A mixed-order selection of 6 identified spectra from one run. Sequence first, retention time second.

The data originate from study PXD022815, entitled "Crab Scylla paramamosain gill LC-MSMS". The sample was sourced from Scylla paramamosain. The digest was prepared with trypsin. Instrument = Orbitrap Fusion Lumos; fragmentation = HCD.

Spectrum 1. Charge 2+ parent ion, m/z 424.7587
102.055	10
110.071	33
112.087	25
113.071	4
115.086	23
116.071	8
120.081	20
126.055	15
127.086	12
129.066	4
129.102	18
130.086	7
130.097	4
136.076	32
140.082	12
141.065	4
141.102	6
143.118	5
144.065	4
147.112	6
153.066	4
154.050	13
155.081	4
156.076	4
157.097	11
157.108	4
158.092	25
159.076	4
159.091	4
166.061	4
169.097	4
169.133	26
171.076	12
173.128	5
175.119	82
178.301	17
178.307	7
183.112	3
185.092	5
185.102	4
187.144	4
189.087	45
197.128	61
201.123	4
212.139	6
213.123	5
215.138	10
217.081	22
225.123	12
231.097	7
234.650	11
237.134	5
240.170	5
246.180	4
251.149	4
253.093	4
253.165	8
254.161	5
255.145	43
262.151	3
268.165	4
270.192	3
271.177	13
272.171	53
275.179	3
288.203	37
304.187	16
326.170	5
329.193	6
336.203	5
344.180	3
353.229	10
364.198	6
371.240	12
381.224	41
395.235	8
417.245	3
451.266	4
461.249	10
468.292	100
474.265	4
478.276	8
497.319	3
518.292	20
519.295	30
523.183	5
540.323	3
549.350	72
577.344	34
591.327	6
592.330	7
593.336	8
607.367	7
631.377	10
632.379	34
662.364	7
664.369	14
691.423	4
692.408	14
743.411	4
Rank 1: [Gln->pyro-Glu]-QLRPVPR
Match confidence: near certain, 98%
Annotated peaks: 112.087 immonium R-NH3; 157.108 y1-H2O; 158.092 y1-NH3; 175.119 y1; 197.128 a2; 225.123 b2; 234.650 y4++; 254.161 y2-H2O; 255.145 y2-NH3; 272.171 y2; 304.187 y5-NH3++; 329.193 b6-NH3++; 353.229 a3; 364.198 b3-NH3; 371.240 y3; 381.224 b3; 451.266 y4-NH3; 461.249 b4-NH3; 468.292 y4; 478.276 b4; 549.350 a5; 577.344 b5; 607.367 y5-NH3
tR = 20.0 min

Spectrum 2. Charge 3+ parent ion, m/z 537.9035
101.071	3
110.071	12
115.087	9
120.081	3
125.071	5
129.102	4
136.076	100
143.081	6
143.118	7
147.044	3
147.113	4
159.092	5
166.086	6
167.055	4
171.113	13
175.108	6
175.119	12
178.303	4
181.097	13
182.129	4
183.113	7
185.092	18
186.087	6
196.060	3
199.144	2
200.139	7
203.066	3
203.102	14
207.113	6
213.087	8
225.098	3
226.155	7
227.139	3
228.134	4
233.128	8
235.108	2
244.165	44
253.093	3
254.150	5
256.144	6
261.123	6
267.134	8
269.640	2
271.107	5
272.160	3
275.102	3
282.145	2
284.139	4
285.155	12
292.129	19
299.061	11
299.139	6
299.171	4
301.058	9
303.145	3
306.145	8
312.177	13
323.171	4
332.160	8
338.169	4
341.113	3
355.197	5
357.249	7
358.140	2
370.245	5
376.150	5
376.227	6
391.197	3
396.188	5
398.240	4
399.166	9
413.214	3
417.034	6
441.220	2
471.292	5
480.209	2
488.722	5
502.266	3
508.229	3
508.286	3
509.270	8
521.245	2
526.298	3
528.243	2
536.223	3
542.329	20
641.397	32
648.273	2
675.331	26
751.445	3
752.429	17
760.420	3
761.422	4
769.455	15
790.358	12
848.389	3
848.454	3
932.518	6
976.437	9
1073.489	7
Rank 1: DPYYPWDHPEHR
Match confidence: near certain, 99%
Annotated peaks: 110.071 immonium H; 136.076 immonium Y; 159.092 immonium W; 175.119 y1; 185.092 a2; 213.087 b2; 261.123 y4-NH3++; 269.640 y4++; 312.177 y2; 338.169 y5++; 358.140 b3-H2O; 376.150 b3; 399.166 internal PWD; 441.220 y3; 480.209 y7-NH3++; 488.722 y7++; 521.245 y4-NH3; 528.243 y8-H2O++; 536.223 internal PWDH; 675.331 y5; 790.358 y6; 976.437 y7; 1073.489 y8
tR = 26.7 min

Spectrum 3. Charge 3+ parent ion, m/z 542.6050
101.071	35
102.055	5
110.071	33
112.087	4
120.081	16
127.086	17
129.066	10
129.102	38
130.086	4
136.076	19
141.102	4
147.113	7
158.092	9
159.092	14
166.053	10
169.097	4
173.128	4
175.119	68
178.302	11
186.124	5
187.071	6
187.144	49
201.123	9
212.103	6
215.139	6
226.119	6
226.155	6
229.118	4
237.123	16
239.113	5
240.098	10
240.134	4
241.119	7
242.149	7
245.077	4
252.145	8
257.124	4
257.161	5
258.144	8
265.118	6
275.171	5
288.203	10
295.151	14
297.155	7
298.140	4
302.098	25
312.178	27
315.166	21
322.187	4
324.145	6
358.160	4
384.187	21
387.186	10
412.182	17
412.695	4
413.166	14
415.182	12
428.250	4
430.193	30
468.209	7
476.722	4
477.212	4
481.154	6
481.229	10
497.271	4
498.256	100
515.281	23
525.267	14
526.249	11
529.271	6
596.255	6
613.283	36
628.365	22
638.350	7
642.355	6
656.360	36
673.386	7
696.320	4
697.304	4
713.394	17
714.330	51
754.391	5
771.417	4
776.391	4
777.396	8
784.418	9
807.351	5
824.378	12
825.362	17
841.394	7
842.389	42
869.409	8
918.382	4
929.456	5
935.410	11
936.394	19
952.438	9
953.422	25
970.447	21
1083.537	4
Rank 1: KGEDLIQQTDWHR
Match confidence: near certain, 99%
Annotated peaks: 101.071 immonium Q; 102.055 immonium E; 110.071 immonium H; 112.087 immonium R-NH3; 158.092 y1-NH3; 159.092 immonium W; 169.097 b2-NH3; 175.119 y1; 186.124 b2; 187.071 internal GE; 201.123 internal DL-CO; 229.118 internal DL; 241.119 y3-NH3++; 242.149 internal IQ; 245.077 internal ED; 257.124 internal QQ; 295.151 y2-NH3; 297.155 b3-H2O; 298.140 b3-NH3; 302.098 internal GED; 312.178 y2; 315.166 b3; 324.145 internal WH; 358.160 internal EDL; 412.182 b4-H2O; 412.695 y6-H2O++; 413.166 b4-NH3; 415.182 internal GEDL; 430.193 b4; 476.722 y7-H2O++; 477.212 y7-NH3++; 481.229 y3-NH3; 498.256 y3; 525.267 b5-H2O; 526.249 b5-NH3; 596.255 y4-NH3; 613.283 y4; 628.365 a6; 638.350 b6-H2O; 656.360 b6; 696.320 y5-H2O; 697.304 y5-NH3; 714.330 y5; 784.418 b7; 824.378 y6-H2O; 825.362 y6-NH3; 842.389 y6; 952.438 y7-H2O; 953.422 y7-NH3; 970.447 y7; 1083.537 y8
tR = 23.2 min

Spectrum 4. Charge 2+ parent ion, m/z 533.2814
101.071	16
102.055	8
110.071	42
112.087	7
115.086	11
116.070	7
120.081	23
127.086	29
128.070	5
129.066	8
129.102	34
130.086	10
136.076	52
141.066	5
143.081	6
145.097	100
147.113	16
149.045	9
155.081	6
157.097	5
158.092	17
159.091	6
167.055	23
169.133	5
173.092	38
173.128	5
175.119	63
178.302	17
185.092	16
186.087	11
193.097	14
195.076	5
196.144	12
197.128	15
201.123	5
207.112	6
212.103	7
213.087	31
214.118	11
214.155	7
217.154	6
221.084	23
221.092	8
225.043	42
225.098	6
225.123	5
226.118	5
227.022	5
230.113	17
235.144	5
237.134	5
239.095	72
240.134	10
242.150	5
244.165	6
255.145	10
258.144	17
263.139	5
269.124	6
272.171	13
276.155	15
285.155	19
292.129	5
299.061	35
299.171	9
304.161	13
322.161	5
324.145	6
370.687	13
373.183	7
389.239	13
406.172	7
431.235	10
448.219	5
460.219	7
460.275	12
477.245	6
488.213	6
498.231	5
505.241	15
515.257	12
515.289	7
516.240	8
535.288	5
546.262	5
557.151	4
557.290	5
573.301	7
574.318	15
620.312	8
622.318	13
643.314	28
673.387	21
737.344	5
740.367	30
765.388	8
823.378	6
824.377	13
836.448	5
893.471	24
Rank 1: TAGYVNAIEK
Match confidence: near certain, 99%
Annotated peaks: 102.055 immonium E; 129.102 y1-H2O; 130.086 y1-NH3; 136.076 immonium Y; 145.097 a2; 147.113 y1; 155.081 b2-H2O; 173.092 b2; 212.103 b3-H2O; 230.113 b3; 258.144 y2-H2O; 276.155 y2; 285.155 internal VNA; 292.129 internal AGY; 299.171 internal NAI; 389.239 y3; 448.219 internal YVNA; 460.275 y4; 557.290 y5-NH3; 574.318 y5; 673.387 y6; 836.448 y7; 893.471 y8
tR = 21.5 min

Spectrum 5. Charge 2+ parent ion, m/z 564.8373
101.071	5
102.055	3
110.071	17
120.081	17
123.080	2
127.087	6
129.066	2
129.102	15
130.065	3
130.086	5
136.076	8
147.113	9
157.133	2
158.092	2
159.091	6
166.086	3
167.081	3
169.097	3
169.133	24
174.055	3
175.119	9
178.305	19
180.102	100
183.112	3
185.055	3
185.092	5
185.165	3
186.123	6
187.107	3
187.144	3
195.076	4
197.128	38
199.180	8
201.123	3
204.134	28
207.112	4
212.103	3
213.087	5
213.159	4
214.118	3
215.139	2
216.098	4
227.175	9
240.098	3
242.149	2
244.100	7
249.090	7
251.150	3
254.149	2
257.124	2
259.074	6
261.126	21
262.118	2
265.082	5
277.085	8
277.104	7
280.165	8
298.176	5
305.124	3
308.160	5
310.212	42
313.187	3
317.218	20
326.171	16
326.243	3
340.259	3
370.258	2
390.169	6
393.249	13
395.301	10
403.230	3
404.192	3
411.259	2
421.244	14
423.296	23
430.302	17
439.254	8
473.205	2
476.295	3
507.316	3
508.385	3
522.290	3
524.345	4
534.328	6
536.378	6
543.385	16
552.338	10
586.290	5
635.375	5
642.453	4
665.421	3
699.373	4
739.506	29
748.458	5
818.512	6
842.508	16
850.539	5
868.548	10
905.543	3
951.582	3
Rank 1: LM[Oxidation]EPVLLLGK
Match confidence: near certain, 99%
Annotated peaks: 102.055 immonium E; 129.102 y1-H2O; 130.086 y1-NH3; 147.113 y1; 186.123 y2-H2O; 187.107 y2-NH3; 197.128 b2-CH4SO; 204.134 y2; 261.126 b2; 310.212 internal PVL; 317.218 y3; 326.171 b3-CH4SO; 326.243 internal VLL; 340.259 internal LLL; 370.258 y7++; 390.169 b3; 423.296 internal PVLL; 430.302 y4; 439.254 internal EPVL; 473.205 internal M[Oxidation]EPV; 522.290 b5-CH4SO; 536.378 internal PVLLL; 543.385 y5; 586.290 b5; 635.375 b6-CH4SO; 642.453 y6; 699.373 b6; 739.506 y7; 748.458 b7-CH4SO; 850.539 y8-H2O; 868.548 y8; 951.582 y9-CH4SO
tR = 46.8 min

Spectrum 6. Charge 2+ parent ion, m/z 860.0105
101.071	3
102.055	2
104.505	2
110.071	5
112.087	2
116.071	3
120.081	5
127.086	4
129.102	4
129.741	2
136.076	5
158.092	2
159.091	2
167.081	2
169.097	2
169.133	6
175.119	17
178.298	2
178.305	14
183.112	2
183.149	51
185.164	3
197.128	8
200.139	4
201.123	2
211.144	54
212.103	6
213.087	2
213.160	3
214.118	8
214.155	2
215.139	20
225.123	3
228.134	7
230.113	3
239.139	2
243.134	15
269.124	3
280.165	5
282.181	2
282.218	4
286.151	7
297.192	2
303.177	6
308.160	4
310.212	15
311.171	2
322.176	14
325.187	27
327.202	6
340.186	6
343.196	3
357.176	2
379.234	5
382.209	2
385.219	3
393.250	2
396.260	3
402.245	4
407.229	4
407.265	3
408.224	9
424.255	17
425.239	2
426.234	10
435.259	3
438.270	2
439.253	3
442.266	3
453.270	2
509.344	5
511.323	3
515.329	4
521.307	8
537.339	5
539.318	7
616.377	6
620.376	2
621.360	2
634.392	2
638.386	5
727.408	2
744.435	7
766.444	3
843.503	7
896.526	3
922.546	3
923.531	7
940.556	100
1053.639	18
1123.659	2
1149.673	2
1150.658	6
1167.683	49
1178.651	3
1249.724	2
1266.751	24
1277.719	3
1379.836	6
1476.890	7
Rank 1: ELPLVNLPVQTLVQR
Match confidence: near certain, 99%
Annotated peaks: 101.071 immonium Q; 102.055 a1; 112.087 immonium R-NH3; 158.092 y1-NH3; 169.133 internal PV-CO; 175.119 y1; 183.149 internal LP-CO; 185.164 internal LV-CO; 197.128 internal PV; 200.139 internal NL-CO; 211.144 internal LP; 212.103 internal QT-H2O; 213.160 internal LV; 214.118 internal VN; 215.139 a2; 225.123 b2-H2O; 228.134 internal NL; 230.113 internal QT; 243.134 b2; 286.151 y2-NH3; 303.177 y2; 310.212 internal PLV; 322.176 b3-H2O; 325.187 internal NLP; 327.202 internal LVN; 340.186 b3; 343.196 internal QTL; 385.219 y3-NH3; 402.245 y3; 424.255 internal PLVN; 426.234 internal PVQT; 435.259 b4-H2O; 438.270 internal LPVQ; 442.266 internal VQTL; 453.270 b4; 515.329 y4; 537.339 internal PLVNL; 539.318 internal PVQTL; 616.377 y5; 634.392 internal PLVNLP; 638.386 internal PVQTLV; 727.408 y6-NH3; 744.435 y6; 843.503 y7; 922.546 y8-H2O; 923.531 y8-NH3; 940.556 y8; 1053.639 y9; 1149.673 y10-H2O; 1150.658 y10-NH3; 1167.683 y10; 1249.724 y11-NH3; 1266.751 y11; 1379.836 y12; 1476.890 y13
tR = 59.2 min